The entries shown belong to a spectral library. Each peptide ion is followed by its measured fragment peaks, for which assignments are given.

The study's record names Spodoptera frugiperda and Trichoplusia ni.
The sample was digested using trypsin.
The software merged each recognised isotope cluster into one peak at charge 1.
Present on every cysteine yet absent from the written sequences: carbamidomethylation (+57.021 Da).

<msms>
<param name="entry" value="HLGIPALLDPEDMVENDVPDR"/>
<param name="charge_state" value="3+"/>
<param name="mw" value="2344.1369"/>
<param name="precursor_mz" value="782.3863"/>
<mz>110.07 120.08 129.10 130.09 133.04 136.08 146.06 147.11 159.11 169.10 174.05 175.12 185.16 187.11 199.11 201.12 209.13 213.09 213.16 219.15 227.10 227.18 229.12 247.14 251.15 254.15 282.18 308.17 342.13 342.20 365.18 370.17 387.20 393.26 415.26 421.26 434.20 457.16 486.27 510.29 578.24 589.35 688.33 689.34 702.43 715.34 764.30 765.32 815.51 844.38 871.52 893.50 924.33 930.54 942.55 943.43 944.45 1037.42 1074.50 1083.57 1189.51 1271.66 1318.65 1415.62</mz>
<int>0.23 0.72 0.21 0.06 0.12 0.17 0.11 0.14 0.11 0.21 0.09 0.70 0.11 0.14 0.11 0.21 0.23 0.12 0.09 0.36 0.18 0.06 0.18 0.29 0.26 0.23 0.05 0.17 0.60 0.06 0.53 0.15 1.00 0.17 0.08 0.51 0.06 0.14 0.56 0.21 0.11 0.44 0.11 0.13 0.45 0.27 0.21 0.12 0.28 0.52 0.06 0.89 0.22 0.48 0.12 0.21 0.15 0.09 0.16 0.15 0.28 0.12 0.07 0.29</int>
<ann>"Imm-H" "" "" "" "" "" "" "" "" "internal PA" "" "y1" "" "" "internal PE-28" "internal LD-28" "" "internal DP" "" "" "internal PE" "internal LL" "internal LD" "" "b2" "" "internal IPA" "b3" "internal DPE" "" "" "y3-17" "y3" "a4" "" "b4" "" "internal DPED" "y4" "internal PALLD" "" "b6" "" "" "b7" "y6" "" "" "b8" "y7" "" "" "" "b9" "" "" "" "" "y9" "" "y10" "b12" "" "y12"</ann>
</msms>
P(correct): 0.99